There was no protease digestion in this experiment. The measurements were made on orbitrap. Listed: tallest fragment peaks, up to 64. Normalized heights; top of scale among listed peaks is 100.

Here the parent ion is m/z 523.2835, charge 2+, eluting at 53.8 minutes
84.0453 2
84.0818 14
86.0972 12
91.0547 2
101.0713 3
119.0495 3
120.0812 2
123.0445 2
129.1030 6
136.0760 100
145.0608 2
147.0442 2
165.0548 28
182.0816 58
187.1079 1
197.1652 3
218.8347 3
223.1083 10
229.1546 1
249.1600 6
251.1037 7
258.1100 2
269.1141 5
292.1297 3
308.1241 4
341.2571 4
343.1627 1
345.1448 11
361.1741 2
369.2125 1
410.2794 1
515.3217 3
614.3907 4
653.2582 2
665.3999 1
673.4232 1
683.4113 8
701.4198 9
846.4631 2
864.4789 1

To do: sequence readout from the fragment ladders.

The 2+ precursor at m/z 523.2835 corresponds to a neutral mass of 1044.552 Da.

b series | from N-terminus | start H+ (1.007):
b? 341.2571: +340.2498 = a gap that this step does not resolve
b? 515.3217: +174.0646 = a gap that may be A + C, or S + S (this step gives no order)
b? 614.3907: +99.0690 = V
b? 701.4198: +87.0291 = S
b? 864.4789: +163.0591 = Y
From the final b ion to the whole peptide (MH+ minus water): 163.07 = Y

The steps fix [340.2498][174.0646]VSYY, where a mass stands for residues that they leave open.

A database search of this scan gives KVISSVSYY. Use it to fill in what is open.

340.2498 = KVI (calculated 340.247)
174.0646 = SS (calculated 174.064)
Total: 1044.549 Da calculated, 1044.552 Da from the precursor.

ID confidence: near certain, 99%
Marked peaks: {"K-NH3 immonium": 84.0818, "L/I immonium": 86.0972, "Y immonium": 136.0760, "y1": 182.0816, "int(SV)": 187.1079, "int(SY-CO)": 223.1083, "b5-H2O^2": 249.1600, "int(SY)": 251.1037, "b3": 341.2571, "y2": 345.1448, "int(SSVS)": 361.1741, "b4-H2O": 410.2794, "b5": 515.3217, "b6": 614.3907, "a7": 673.4232, "b7-H2O": 683.4113, "b7": 701.4198, "b8-H2O": 846.4631, "b8": 864.4789}